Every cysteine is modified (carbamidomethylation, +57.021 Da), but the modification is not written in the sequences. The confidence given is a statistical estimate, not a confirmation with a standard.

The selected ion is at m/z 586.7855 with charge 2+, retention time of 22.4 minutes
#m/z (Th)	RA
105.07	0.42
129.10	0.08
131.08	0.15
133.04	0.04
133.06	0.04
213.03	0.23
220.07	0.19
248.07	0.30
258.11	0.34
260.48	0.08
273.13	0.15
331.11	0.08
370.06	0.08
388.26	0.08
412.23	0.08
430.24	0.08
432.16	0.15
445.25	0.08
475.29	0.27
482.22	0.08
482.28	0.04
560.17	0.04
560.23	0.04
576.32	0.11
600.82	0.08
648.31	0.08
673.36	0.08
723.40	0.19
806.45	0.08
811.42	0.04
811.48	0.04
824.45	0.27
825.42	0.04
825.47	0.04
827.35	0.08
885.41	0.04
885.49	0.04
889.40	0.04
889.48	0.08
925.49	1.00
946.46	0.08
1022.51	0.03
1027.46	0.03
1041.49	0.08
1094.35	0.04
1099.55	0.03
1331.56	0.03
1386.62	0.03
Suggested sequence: SCTTFTSQLK - 99%
PTMs: only the fixed ones; Formula: C49H81N13O18S; Calculated mass: 1171.5543 Da; Mass error: +1.8 ppm; Share of listed intensity explained: 49%; Bonds covered: 6 of 9; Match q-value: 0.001; Protein match: protein-disulfide reductase (LOC101490441, A0A1S3EEU9); Taxon: Cicer arietinum
Fragment ions:
mz,ion
388.26,y3
475.29,y4
576.32,y5
723.40,y6
824.45,y7
925.49,y8
248.07,b2
129.10,y1-H2O
806.45,y7-H2O
331.11,b3-H2O
432.16,b4-H2O
220.07,a2
133.04,imm C(cam)

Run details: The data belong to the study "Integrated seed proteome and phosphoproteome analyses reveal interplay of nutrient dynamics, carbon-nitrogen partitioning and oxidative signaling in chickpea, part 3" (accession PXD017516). The sample was prepared from Cicer arietinum. Protease: trypsin. The measurements were made on TripleTOF 6600.